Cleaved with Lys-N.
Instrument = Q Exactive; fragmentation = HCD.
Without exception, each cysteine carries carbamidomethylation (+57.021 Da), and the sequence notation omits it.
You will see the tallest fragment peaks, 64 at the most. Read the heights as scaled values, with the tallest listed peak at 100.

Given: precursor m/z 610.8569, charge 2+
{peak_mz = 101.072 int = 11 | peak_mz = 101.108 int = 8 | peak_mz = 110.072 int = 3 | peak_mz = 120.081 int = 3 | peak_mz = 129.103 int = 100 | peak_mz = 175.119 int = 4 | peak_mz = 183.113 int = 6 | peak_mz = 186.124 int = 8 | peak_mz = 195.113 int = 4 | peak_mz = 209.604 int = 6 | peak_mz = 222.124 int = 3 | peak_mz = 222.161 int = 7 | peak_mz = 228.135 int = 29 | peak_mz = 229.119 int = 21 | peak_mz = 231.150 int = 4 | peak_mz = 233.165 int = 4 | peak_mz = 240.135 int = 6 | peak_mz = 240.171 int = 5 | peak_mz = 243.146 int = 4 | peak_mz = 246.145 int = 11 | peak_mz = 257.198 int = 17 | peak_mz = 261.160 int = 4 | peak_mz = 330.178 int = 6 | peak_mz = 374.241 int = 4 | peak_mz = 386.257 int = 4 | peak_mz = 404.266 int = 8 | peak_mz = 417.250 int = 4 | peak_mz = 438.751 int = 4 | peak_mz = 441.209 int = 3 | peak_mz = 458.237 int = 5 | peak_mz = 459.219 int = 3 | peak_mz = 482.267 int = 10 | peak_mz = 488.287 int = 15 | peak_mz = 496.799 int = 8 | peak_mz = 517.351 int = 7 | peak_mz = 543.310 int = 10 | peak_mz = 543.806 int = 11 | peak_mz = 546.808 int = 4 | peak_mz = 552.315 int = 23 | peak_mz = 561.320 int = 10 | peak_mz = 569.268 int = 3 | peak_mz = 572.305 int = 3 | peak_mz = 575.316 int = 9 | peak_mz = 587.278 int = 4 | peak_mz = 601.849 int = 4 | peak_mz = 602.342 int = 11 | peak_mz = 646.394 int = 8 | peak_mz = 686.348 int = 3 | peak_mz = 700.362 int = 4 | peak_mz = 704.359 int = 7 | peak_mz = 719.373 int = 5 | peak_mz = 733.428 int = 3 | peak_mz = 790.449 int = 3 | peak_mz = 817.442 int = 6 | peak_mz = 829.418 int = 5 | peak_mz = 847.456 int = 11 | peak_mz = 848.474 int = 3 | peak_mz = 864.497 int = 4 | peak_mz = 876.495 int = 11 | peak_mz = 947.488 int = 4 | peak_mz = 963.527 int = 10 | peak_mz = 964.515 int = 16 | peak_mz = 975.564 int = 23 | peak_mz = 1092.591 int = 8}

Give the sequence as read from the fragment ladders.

Precursor record: m/z 610.8569 | charge 2+ | neutral mass 1219.699 Da.

The y-ion series, read from the C-terminus, with a start of 19.018 (water plus a proton):
y2 246.145: +227.127 = possibly A + R, or L/I + N, or Q + V
y3 374.241: +128.096 = K
y ion 488.287: +114.046 = tentatively N, or G + G
y ion 575.316: +87.029 = S
y ion 704.359: +129.043 = E
y ion 817.442: +113.083 = L/I
y ion 964.515: +147.073 = F
From the last y ion up to MH+: 256.19 = tentatively K + K

b ladder from the N-terminus, baseline proton = 1.007:
b2 257.198: +256.191 = tentatively K + K
b3 404.266: +147.068 = F
b4 517.351: +113.085 = L/I
b5 646.394: +129.043 = E
b6 733.428: +87.034 = S
b7 790.449: +57.021 = G
b9 975.564: +185.115 = possibly G + K
What is left from the last b ion to MH+ less water: 227.13 = possibly A + R, or L/I + N, or Q + V

The complement of y 374.241 lies 57.02 from b 790.449: G

The steps fix <gap 256.191>FLESGGK<gap 227.127>, where a mass stands for residues that they leave open. Mass does not tell L from I, so L stands for either.

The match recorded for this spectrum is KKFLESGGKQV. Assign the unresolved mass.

KK weighs 256.190, for the gap of 256.191.
QV weighs 227.127, for the gap of 227.127.
The peptide's calculated mass is 1219.692 Da.

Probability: 0.99
Identified fragments: imm. Q 101.072; a1 101.108; imm. F 120.081; internal GK 186.124; y2-H2O 228.135; y2-NH3 229.119; internal FL-CO 233.165; b2-NH3 240.171; internal GGK 243.146; y2 246.145; b2 257.198; internal FL 261.160; internal SGGK 330.178; y3 374.241; b3-H2O 386.257; b3 404.266; y5 488.287; b4 517.351; b10-H2O^2 543.310; b10-NH3^2 543.806; y10^2 546.808; b10^2 552.315; y6 575.316; parent-H2O^2 601.849; parent-NH3^2 602.342; b5 646.394; y7-H2O 686.348; y7 704.359; b6 733.428; b7 790.449; y8 817.442; y9-NH3 947.488; y9 964.515; b9 975.564